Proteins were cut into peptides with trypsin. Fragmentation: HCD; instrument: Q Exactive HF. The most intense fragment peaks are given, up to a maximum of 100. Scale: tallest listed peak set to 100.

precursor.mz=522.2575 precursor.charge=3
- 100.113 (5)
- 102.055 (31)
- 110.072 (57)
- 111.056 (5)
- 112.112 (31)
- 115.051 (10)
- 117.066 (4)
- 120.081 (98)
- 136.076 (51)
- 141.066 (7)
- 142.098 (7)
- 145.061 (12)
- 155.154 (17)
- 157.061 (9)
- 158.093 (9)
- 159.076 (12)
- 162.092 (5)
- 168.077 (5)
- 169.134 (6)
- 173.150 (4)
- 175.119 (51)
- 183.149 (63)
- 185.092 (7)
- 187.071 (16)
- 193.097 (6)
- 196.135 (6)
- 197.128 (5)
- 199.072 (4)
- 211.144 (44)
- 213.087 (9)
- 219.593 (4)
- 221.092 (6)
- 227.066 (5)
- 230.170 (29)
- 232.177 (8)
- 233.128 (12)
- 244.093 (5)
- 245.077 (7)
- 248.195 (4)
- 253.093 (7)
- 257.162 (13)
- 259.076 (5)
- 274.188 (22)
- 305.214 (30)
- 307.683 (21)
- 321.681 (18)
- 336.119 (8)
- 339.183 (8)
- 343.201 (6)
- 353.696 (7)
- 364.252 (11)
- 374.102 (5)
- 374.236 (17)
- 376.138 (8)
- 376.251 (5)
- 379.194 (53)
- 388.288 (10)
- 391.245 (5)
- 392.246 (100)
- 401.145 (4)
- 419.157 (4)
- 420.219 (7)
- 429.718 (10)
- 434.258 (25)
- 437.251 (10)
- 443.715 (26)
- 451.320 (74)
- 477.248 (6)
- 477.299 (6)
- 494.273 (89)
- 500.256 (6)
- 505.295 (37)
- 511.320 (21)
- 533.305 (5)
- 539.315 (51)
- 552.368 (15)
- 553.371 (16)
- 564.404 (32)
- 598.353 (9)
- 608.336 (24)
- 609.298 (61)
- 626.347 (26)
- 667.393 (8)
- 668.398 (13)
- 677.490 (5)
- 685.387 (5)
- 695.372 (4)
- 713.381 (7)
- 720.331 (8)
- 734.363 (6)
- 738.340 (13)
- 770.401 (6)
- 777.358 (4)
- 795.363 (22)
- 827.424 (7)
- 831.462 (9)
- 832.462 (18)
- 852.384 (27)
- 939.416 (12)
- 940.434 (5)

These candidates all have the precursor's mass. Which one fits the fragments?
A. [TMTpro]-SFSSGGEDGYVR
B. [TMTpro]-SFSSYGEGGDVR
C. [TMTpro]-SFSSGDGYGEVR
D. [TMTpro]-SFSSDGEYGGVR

A

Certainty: 99%
Ions assigned: 392.246 is b1; 120.081 is imm. F; 494.273 is y4; 609.298 is y5; 175.119 is y1; 136.076 is imm. Y; 539.315 is b2; 102.055 is imm. E; 305.214 is cleaved tag; 852.384 is y8; 626.347 is b3; 608.336 is b3-H2O; 795.363 is y7; 274.188 is y2; 511.320 is a2; 187.071 is GE internal; 257.162 is y2-NH3; 738.340 is y6; 159.076 is GE-CO internal; 145.061 is SG internal; 939.416 is y9; 364.252 is a1; 115.051 is GG internal; 437.251 is y3; 158.093 is y1-NH3; 598.353 is a3; 720.331 is y6-H2O; 336.119 is DGY internal; 245.077 is ED internal; 713.381 is b4; 827.424 is b6; 221.092 is GY internal; 193.097 is GY-CO internal; 477.248 is y4-NH3; 770.401 is b5; 244.093 is GGE internal; 227.066 is ED-H2O internal; 685.387 is a4; 777.358 is y7-H2O; 117.066 is SG-CO internal; 695.372 is b4-H2O